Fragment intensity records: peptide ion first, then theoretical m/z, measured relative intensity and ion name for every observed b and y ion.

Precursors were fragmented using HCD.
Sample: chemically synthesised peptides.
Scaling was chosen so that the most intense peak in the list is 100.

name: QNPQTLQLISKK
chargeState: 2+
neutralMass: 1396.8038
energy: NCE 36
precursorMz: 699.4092
mass_to_charge: [147.11, 243.11, 275.21, 340.16, 362.24, 475.32, 578.36, 588.41, 626.36, 716.47, 829.55, 930.60, 1058.66, 1155.71]
intensity: [24, 43, 19, 14, 66, 27, 56, 26, 3, 27, 35, 69, 19, 100]
ann: ["y1+", "b2+", "y2+", "b3+", "y3+", "y4+", "y10++", "y5+", "b11++", "y6+", "y7+", "y8+", "y9+", "y10+"]

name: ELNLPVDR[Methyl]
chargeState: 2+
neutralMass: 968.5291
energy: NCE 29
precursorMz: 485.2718
mass_to_charge: [189.13, 243.13, 250.65, 304.16, 357.18, 403.23, 470.26, 500.28, 613.37, 727.41]
intensity: [12, 8, 8, 5, 15, 6, 2, 100, 13, 27]
ann: ["y1+", "b2+", "y4++", "y2+", "b3+", "y3+", "b4+", "y4+", "y5+", "y6+"]

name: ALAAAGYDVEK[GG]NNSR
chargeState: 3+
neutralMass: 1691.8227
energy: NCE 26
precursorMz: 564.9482
mass_to_charge: [175.12, 185.13, 256.17, 262.15, 327.20, 366.69, 376.19, 398.24, 431.21, 480.75, 490.24, 538.26, 619.79, 648.30, 683.82, 719.34, 732.37, 754.86, 811.40, 861.42, 960.49, 1075.51, 1238.58, 1295.60, 1366.63]
intensity: [2, 41, 19, 3, 8, 2, 3, 2, 2, 4, 14, 7, 10, 35, 52, 44, 31, 100, 2, 21, 9, 15, 3, 3, 1]
ann: ["y1+", "b2+", "b3+", "y2+", "b4+", "y5++", "y3+", "b5+", "y6++", "y7++", "y4+", "y8++", "y9++", "y10++", "y11++", "y12++", "y5+", "y13++", "y14++", "y6+", "y7+", "y8+", "y9+", "y10+", "y11+"]

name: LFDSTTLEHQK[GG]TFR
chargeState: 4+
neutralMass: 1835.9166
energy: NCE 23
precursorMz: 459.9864
mass_to_charge: [175.12, 261.16, 322.19, 376.19, 391.54, 397.22, 423.24, 425.23, 458.91, 463.22, 465.75, 472.24, 487.92, 505.92, 526.26, 530.27, 554.94, 564.27, 575.28, 586.81, 637.34, 665.31, 687.86, 731.38, 788.89, 793.43, 930.49]
intensity: [2, 17, 3, 9, 11, 2, 6, 11, 4, 5, 19, 1, 2, 3, 14, 64, 3, 4, 25, 100, 75, 4, 25, 27, 10, 4, 1]
ann: ["y1+", "b2+", "y2+", "b3+", "y8+++", "y5++", "y3+", "y9+++", "y10+++", "b4+", "y6++", "b11+++", "y11+++", "b12+++", "y12+++", "y7++", "b13+++", "b5+", "y13+++", "y8++", "y9++", "b6+", "y10++", "y11++", "y12++", "y5+", "y6+"]

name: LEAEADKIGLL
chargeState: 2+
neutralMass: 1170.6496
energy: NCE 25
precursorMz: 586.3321
mass_to_charge: [132.10, 243.13, 245.19, 302.21, 314.17, 415.29, 443.21, 464.24, 465.27, 514.25, 520.78, 529.79, 543.39, 629.28, 658.41, 729.45, 757.37, 858.49, 870.46, 927.48, 929.53, 1040.56, 1058.57]
intensity: [14, 75, 5, 3, 17, 2, 10, 2, 7, 4, 14, 8, 5, 3, 17, 37, 3, 26, 7, 14, 100, 16, 10]
ann: ["y1+", "b2+", "y2+", "y3+", "b3+", "y4+", "b4+", "b9++", "y9++", "b5+", "b10++", "y10++", "y5+", "b6+", "y6+", "y7+", "b7+", "y8+", "b8+", "b9+", "y9+", "b10+", "y10+"]

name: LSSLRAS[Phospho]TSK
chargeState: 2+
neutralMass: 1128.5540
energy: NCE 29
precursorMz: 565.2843
mass_to_charge: [147.11, 201.12, 234.14, 288.16, 335.19, 465.23, 502.19, 508.74, 557.34, 573.23, 628.38, 729.33, 842.41, 929.45, 983.46, 1016.48]
intensity: [100, 84, 65, 6, 46, 48, 17, 63, 58, 10, 35, 12, 13, 53, 11, 42]
ann: ["y1+", "b2+", "y2+", "b3+", "y3+", "y8++", "y4+", "y9++", "b5+", "y5+", "b6+", "y6+", "y7+", "y8+", "b9+", "y9+"]

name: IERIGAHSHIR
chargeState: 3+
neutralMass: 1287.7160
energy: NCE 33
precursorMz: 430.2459
mass_to_charge: [175.12, 213.13, 243.13, 256.65, 288.20, 325.18, 389.22, 399.24, 425.26, 432.74, 445.75, 501.27, 512.29, 523.80, 569.34, 588.32, 640.38, 649.35, 777.44, 864.47, 890.50]
intensity: [47, 14, 2, 18, 19, 16, 19, 6, 36, 3, 2, 6, 100, 9, 10, 49, 70, 10, 11, 3, 2]
ann: ["y1+", "y3++", "b2+", "y4++", "y2+", "y5++", "b7++", "b3+", "y3+", "b8++", "y8++", "b9++", "y4+", "y9++", "b5+", "y10++", "b6+", "y5+", "b7+", "b8+", "y8+"]

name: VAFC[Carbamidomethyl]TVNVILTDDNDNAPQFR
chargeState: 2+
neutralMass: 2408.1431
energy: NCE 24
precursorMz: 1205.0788
mass_to_charge: [175.12, 318.18, 322.19, 478.21, 547.30, 579.26, 618.34, 678.33, 732.38, 792.37, 847.41, 891.44, 961.45, 1004.52, 1046.49, 1076.48, 1117.61, 1120.03, 1191.50, 1218.66, 1292.55, 1405.63, 1518.72, 1617.79, 1731.83, 1862.86]
intensity: [4, 2, 7, 3, 86, 10, 12, 17, 11, 22, 8, 59, 10, 41, 8, 17, 24, 9, 44, 7, 82, 100, 99, 16, 37, 14]
ann: ["y1+", "b3+", "y2+", "b4+", "y4+", "b5+", "y5+", "b6+", "y6+", "b7+", "y7+", "b8+", "y8+", "b9+", "y18++", "y9+", "b10+", "y19++", "y10+", "b11+", "y11+", "y12+", "y13+", "y14+", "y15+", "b17+"]